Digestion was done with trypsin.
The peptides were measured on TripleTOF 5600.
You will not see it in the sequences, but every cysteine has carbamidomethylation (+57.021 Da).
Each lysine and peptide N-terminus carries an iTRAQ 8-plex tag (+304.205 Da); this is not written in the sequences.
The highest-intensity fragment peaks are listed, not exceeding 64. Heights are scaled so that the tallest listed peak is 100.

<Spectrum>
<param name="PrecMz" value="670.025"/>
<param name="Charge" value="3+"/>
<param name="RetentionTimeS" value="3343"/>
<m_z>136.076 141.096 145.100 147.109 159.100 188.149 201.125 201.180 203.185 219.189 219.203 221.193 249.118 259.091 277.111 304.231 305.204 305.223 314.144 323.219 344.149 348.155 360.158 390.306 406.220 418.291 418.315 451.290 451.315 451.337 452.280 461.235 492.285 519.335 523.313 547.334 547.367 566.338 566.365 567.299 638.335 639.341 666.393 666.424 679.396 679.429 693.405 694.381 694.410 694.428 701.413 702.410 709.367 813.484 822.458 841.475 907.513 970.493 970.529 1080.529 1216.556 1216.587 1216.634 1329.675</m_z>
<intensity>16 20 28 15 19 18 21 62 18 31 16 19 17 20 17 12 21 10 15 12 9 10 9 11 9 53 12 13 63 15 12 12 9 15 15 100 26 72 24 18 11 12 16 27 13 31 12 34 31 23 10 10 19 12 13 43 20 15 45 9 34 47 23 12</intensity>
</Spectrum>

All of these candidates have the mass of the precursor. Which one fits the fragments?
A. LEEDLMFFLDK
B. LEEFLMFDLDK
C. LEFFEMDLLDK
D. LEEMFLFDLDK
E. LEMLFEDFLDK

Option C. The number of matched b and y ions is 6 for A, 6 for B, 10 for C, 6 for D and 6 for E.

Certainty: 0.99
Interpreted peaks:
- b2, 547.334
- y2, 566.338
- y1, 451.315
- b1, 418.291
- b7, 1216.587
- b5, 970.529
- b4, 841.475
- b3, 694.410
- y3, 679.429
- a3, 666.424
- a2, 519.335
- a4, 813.484
- b8, 1329.675
- a1, 390.306
- internal MDL, 360.158